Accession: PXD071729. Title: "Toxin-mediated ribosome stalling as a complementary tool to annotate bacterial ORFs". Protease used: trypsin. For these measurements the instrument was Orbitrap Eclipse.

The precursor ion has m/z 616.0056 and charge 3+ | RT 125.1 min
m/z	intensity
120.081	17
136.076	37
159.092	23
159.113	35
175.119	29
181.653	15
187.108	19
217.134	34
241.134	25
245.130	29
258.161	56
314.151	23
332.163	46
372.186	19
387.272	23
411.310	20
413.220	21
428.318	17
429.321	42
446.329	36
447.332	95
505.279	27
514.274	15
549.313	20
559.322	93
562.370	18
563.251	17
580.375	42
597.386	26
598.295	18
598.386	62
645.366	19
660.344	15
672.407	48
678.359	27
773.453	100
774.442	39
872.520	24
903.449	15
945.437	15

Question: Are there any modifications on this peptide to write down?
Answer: Yes, list oxidation on M1.

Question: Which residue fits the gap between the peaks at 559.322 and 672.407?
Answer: The gap amounts to 113.085; the matching residue is leucine or isoleucine (L/I) at residue mass 113.084.

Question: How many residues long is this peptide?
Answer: Its length is 17 residues.

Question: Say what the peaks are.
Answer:
- 175.12: y1 +R
- 387.27: y3 +LV
- 559.32: y5 +GD
- 672.41: y6 +I
- 773.45: y7 +T
- 872.52: y8 +V
- 332.16: b3 +M(ox)LA
- 645.37: b6 +SLI
- 903.45: b8 +EE
- 314.15: b3-H2O
- 514.27: b5-H2O

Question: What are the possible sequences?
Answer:
1. M(ox)LASLIEEAVTIGDLVR (confidence 0.99)

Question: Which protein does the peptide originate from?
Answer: Trk system potassium uptake protein TrkA (trkA, P9WFZ3), residues 122 to 138.

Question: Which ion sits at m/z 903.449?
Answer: m/z 903.449 represents b8, namely the first 8 residues (MLASLIEE), charge 1+.